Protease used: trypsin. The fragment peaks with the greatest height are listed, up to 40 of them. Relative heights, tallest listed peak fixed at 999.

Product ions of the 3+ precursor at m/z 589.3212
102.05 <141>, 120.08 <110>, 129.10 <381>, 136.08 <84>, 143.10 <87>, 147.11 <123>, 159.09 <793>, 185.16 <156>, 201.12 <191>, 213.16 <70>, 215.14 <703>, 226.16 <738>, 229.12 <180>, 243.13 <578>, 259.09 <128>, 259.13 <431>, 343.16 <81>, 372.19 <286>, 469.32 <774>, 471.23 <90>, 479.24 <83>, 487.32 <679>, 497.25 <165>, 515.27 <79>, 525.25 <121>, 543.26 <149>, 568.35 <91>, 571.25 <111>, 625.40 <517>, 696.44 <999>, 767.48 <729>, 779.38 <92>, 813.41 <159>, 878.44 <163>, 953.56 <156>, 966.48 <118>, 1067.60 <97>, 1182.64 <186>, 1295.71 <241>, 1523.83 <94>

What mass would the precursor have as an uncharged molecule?
1764.942 Da = 3 × (m/z − 1.00728).

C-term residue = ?
K, that is, lysine.

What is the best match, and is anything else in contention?
LEEVLDNWAAGVPKPK (almost certain)

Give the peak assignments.
102.05: imm. E
147.11: y(1)
159.09: imm. W
213.16: int. VL
215.14: a(2)
226.16: y(2)-H2O
243.13: b(2)
259.09: int. EE
343.16: int. LDN
469.32: y(4)
625.40: y(6)
696.44: y(7)
767.48: y(8)
813.41: b(7)
953.56: y(9)
1067.60: y(10)
1182.64: y(11)
1295.71: y(12)
1523.83: y(14)

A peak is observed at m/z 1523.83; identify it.
Assignment for m/z 1523.83: y(14), i.e. the last 14 residues (EVLDNWAAGVPKPK), charge 1+.